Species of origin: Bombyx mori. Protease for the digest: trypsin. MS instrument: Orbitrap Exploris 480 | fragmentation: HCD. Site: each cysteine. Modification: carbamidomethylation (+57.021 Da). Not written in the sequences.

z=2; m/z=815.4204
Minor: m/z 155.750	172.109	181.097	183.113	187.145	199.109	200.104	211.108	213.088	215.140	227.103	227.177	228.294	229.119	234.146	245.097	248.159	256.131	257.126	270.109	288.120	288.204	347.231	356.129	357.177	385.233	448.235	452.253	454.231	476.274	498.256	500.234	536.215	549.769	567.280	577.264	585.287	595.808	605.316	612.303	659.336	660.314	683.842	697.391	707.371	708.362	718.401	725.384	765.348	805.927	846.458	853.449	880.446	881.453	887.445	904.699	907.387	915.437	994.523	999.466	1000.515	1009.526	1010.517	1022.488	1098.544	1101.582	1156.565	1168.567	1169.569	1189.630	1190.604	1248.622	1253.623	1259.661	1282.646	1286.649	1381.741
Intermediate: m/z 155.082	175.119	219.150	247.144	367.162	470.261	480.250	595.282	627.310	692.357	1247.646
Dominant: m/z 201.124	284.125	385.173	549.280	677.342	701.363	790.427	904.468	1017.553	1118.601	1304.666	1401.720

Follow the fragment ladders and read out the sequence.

Precursor neutral mass is 1628.826 Da (m/z 815.4204, charge state 2+).

y series, read from the C-terminus, starting from water plus a proton (19.018):
y1 175.119: +156.101 = R
y2 288.204: +113.085 = L/I
y3 448.235: +160.031 = C(+57.02)
y4 549.280: +101.045 = T
y5 677.342: +128.062 = Q
y6 790.427: +113.085 = L/I
y7 904.468: +114.041 = N
y8 1017.553: +113.085 = L/I
y9 1118.601: +101.048 = T
y10 1247.646: +129.045 = E
y11 1304.666: +57.020 = G
y12 1401.720: +97.054 = P
Mass difference, last y ion to MH+: 228.11 = a gap, perhaps D + L/I, or E + V

Result: [gap 228.11]PGETLNLQTCLR, incomplete where a mass is shown. Read L as L or I.

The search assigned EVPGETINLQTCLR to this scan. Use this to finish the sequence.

The gap of 228.11 is EV, calculated 228.111.
The whole peptide comes to 1628.819 Da, against 1628.826 measured.

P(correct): 99%
What each peak is:
- y1 +R, 175.119
- y2 +L, 288.204
- y3 +C, 448.235
- y4 +T, 549.280
- y5 +Q, 677.342
- y6 +L, 790.427
- y7 +N, 904.468
- y8 +I, 1017.553
- y9 +T, 1118.601
- y10 +E, 1247.646
- y11 +G, 1304.666
- y12 +P, 1401.720
- y12(2+), 701.363
- b2 +EV, 229.119
- y5-18, 659.336
- y5-17, 660.314
- y7-17, 887.445
- y9-17, 1101.582
- y11-18, 1286.649
- y12-18(2+), 692.357
- b2-18, 211.108
- b7-18, 708.362
- a2, 201.124
- internal PG, 155.082
- internal TI-28, 187.145
- internal TI, 215.140
- internal GET-18, 270.109
- internal PGE, 284.125
- internal GET, 288.120
- internal PGET, 385.173
- internal PGETI, 498.256
- internal PGETIN, 612.303
Likely also present: FVEPM[Oxidation]YQIEEISK (2+, m/z 814.90): y2 234.146, b2 247.144, y3 347.231, y4 476.274, y5 605.316, y6 718.401, y7 846.458, y8 1009.526, y9 1156.565